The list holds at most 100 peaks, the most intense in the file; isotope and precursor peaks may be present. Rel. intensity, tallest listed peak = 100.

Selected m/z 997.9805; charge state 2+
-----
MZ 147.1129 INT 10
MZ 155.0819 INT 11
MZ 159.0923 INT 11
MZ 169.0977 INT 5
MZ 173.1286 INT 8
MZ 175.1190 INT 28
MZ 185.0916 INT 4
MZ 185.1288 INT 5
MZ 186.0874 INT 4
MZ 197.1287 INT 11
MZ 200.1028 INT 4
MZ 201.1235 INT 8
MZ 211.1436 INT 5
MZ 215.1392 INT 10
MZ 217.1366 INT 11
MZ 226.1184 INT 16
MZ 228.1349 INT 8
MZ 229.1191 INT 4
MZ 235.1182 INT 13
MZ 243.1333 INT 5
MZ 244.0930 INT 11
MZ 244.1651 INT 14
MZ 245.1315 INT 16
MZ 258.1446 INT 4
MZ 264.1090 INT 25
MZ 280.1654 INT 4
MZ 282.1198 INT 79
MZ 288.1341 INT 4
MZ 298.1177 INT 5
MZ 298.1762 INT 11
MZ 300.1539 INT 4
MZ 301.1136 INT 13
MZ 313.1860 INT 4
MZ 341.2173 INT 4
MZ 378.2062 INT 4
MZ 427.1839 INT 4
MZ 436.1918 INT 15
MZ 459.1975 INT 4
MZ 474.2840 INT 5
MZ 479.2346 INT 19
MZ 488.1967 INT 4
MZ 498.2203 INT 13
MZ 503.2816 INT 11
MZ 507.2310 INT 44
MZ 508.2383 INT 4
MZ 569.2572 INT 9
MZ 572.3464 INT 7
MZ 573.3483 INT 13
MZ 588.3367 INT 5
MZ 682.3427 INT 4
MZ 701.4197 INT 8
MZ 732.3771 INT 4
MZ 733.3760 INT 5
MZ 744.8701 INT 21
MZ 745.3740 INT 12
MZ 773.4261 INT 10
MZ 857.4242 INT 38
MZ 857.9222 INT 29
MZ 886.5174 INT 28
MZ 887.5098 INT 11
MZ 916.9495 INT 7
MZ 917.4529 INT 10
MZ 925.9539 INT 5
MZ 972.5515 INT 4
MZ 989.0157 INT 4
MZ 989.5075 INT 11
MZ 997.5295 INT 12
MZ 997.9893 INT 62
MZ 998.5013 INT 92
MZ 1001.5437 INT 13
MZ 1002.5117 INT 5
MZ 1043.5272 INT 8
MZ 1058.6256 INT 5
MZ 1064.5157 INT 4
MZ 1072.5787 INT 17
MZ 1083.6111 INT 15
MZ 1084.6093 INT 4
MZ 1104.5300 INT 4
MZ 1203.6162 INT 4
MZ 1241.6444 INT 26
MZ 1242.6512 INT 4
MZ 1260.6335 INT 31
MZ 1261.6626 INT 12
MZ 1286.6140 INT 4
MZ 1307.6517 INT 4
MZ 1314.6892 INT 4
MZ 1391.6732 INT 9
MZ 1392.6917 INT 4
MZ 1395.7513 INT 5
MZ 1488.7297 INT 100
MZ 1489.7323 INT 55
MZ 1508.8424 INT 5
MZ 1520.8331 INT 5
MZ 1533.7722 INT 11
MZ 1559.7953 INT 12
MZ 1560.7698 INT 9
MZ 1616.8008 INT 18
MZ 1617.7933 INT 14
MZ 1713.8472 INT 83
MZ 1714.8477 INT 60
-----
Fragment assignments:
* 1488.7297 = y13
* 1713.8472 = y16
* 282.1198 = b3
* 1714.8477 = y16+i
* 1489.7323 = y13+i
* 507.2310 = b6
* 857.4242 = y16²⁺
* 1260.6335 = y11
* 857.9222 = y16²⁺+i
* 175.1190 = y1
* 886.5174 = y7
* 264.1090 = b3-H2O
* 744.8701 = y13²⁺
* 479.2346 = a6
* 1616.8008 = y15
* 1072.5787 = y9
* 226.1184 = internal PGA
* 436.1918 = b5
* 1617.7933 = y15+i
* 1001.5437 = y8
* 235.1182 = internal HP
* 573.3483 = y4
* 745.3740 = y13²⁺+i
* 159.0923 = imm W
* 155.0819 = internal PG
* 773.4261 = y6
* 917.4529 = y17-NH3²⁺
* 1391.6732 = y12
* 201.1235 = internal DI-CO
* 916.9495 = y17-H2O²⁺
* 169.0977 = internal AP
* 474.2840 = y3
* 925.9539 = y17²⁺
* 185.1288 = internal IA
* 229.1191 = internal DI
* 488.1967 = internal PMGMA
* 508.2383 = b6+i
* 300.1539 = internal ADI
* 1203.6162 = y10
Shortlist:
1. SGHPGAPMGMADIAEVLWR [99%]
Modifications: none | Chemical formula: C87H135N25O25S2 | Explained intensity: 60% | Bond coverage: 15 of 18 | Precursor neutral mass: 1993.946 Da

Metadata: The sample comes from Salmonella enterica subsp. enterica serovar Cerro. Pull-down of proteins from Salmonella enterica serovar Cerro 87 lysate using biotinylated DNA probes with or without phosphorothioate (PT) modification. The design compares proteins bound to the PT-modified probe (B12) with those bound to the non-PT probe (B34), which has the same sequence. The sample: strain: Cerro 87; material: cell lysate pull-down; medium: LB; treatment: PT-modified DNA probe B12 pull-down. Proteins were proteolysed with trypsin. Instrument for these spectra: Q Exactive.